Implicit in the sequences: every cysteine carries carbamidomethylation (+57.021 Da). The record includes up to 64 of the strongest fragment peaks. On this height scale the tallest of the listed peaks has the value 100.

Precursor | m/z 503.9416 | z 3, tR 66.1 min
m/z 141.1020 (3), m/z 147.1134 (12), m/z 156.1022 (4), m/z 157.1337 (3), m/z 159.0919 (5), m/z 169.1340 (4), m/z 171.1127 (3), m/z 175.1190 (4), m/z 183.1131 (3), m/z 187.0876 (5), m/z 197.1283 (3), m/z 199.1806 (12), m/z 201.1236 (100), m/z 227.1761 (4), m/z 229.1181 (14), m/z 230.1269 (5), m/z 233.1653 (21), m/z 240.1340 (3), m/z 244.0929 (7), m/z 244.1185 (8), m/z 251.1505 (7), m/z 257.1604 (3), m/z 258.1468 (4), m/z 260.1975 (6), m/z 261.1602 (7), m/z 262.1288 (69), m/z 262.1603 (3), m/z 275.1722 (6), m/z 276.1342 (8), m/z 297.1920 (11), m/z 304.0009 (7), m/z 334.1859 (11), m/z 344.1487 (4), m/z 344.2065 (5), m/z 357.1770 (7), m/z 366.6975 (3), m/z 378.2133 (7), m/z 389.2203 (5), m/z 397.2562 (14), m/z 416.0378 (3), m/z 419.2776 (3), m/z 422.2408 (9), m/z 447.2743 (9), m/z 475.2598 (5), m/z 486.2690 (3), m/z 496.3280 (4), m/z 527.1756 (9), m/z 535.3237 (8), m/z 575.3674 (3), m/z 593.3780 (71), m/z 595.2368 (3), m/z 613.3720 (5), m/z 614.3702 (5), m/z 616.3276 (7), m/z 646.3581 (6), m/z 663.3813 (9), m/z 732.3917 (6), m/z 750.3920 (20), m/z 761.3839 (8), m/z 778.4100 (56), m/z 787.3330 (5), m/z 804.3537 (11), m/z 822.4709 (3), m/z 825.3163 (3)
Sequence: LFQEDNGLPVHLK [50%] / LFQEDNGIPVHLK [50%]
Matched peaks for the first candidate: 147.1134 = y1, 260.1975 = y2, 397.2562 = y3, 496.3280 = y4, 593.3780 = y5, 297.1920 = y5++, 261.1602 = b2, 389.2203 = b3, 804.3537 = b7, 616.3276 = y11-H2O++, 787.3330 = b7-NH3, 233.1653 = a2, 334.1859 = internal PVH, 447.2743 = internal LPVH
Apparently also in the isolation window: DIDQLFQK, 2+, precursor 503.76. Ions: 229.1181 = b2, 275.1722 = y2, 344.1487 = b3, 422.2408 = y3, 535.3237 = y4, 663.3813 = y5, 778.4100 = y6

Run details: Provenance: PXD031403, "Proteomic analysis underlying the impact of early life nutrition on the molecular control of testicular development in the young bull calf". The sample was sourced from Bos taurus. Protease used: trypsin. The spectra come from Q Exactive, and fragmentation was by HCD.